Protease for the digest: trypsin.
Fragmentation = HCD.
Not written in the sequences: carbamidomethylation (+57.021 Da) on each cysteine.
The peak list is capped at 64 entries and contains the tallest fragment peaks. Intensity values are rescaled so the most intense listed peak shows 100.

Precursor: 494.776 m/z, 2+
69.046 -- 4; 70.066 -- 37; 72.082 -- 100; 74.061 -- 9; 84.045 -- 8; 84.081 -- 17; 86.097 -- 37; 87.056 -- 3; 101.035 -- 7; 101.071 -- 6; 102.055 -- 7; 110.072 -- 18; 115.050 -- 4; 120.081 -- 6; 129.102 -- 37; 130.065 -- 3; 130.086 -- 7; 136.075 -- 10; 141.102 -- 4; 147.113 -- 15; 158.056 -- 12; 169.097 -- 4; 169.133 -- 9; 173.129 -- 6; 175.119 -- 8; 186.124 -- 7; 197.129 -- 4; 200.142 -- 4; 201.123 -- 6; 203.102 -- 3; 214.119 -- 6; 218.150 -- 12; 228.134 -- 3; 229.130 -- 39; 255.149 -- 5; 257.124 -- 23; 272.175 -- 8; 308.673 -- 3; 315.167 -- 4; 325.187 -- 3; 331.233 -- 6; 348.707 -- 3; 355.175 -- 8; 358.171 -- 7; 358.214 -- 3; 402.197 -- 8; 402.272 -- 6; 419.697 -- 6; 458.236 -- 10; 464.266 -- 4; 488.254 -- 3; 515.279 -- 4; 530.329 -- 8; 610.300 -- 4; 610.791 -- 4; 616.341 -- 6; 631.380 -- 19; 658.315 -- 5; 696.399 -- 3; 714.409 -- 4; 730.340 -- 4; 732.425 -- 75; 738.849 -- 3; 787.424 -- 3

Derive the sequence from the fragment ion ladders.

The precursor ion at m/z 494.776 carries charge 2+, so its neutral mass is 987.537 Da.

y series, reading in from the C-terminus, initial value water plus a proton (19.018):
y1 147.113: +128.095 = K
y2 218.150: +71.037 = A
y3 331.233: +113.083 = L/I
y4 402.272: +71.039 = A
y5 530.329: +128.057 = Q
y6 631.380: +101.051 = T
y7 732.425: +101.045 = T
The gap from the last y ion to the whole peptide (MH+) is 256.12, which corresponds to tentatively Q + Q

b series from the N-terminal end, starting value H+ (1.007):
b1 101.035: +100.028 = G with the terminal +43.01
b2 158.056: +57.021 = G
b3 257.124: +99.068 = V
b4 358.171: +101.047 = T
b ion 658.315: +300.144 = a gap, not read here
Taking water and the last b ion from MH+ leaves 312.22 = tentatively R + R

Assigned peptide [Carbamyl]-GGVTTQALAK, theoretical mass 987.535 Da. The mass differences alone cannot distinguish L from I.

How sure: very high, 99%
Identified fragments: immonium V at 72.082, y7 at 732.425, a3 at 229.130, y1-H2O at 129.102, immonium L/I at 86.097, b3 at 257.124, y6 at 631.380, immonium K-NH3 at 84.081, y1 at 147.113, b2 at 158.056, y2 at 218.150, immonium T at 74.061, internal TTQA at 402.197, immonium Q-NH3 at 84.045, y5 at 530.329, y1-NH3 at 130.086, b4 at 358.171, b1 at 101.035, immonium Q at 101.071, y2-NH3 at 201.123, y4 at 402.272, y3 at 331.233, b7 at 658.315, y7-H2O at 714.409, internal TT at 203.102